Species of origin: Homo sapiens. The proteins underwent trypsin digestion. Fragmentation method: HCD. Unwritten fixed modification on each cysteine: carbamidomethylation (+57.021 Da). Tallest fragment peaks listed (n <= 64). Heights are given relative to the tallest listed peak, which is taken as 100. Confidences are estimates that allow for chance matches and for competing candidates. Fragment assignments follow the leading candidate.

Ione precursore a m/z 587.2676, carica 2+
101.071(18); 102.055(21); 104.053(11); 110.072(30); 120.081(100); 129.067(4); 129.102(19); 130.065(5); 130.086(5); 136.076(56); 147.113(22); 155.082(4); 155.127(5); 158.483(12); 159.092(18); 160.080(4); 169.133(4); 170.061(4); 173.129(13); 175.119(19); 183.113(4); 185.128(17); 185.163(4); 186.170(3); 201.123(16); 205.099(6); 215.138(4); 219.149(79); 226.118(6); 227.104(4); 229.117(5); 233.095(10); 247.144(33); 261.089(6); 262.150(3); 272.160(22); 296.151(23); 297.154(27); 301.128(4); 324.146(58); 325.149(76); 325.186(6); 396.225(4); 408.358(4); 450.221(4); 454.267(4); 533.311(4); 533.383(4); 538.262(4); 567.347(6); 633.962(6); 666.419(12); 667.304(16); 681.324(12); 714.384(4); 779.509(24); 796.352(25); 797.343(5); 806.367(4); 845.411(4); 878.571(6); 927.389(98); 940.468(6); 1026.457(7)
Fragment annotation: {"E immonium": 102.055, "M immonium": 104.053, "F immonium": 120.081, "y1": 175.119, "a2": 219.149, "int(MQ(+0.98)-CO)": 233.095, "b2": 247.144, "int(MQ(+0.98))": 261.089, "y2": 262.150, "y5-H2O^2+": 325.149, "y4": 538.262, "y5": 667.304, "y6": 796.352, "y7": 927.389, "y8": 1026.457}
Sequence: FVMQ(+0.98)EEFSR, 0.99
Modifications: deamidation on Q4
Theoretical neutral mass: 1172.5172 Da
Matched intensity: 48%
Bonds covered: 7 of 8
Protein's organism: Homo sapiens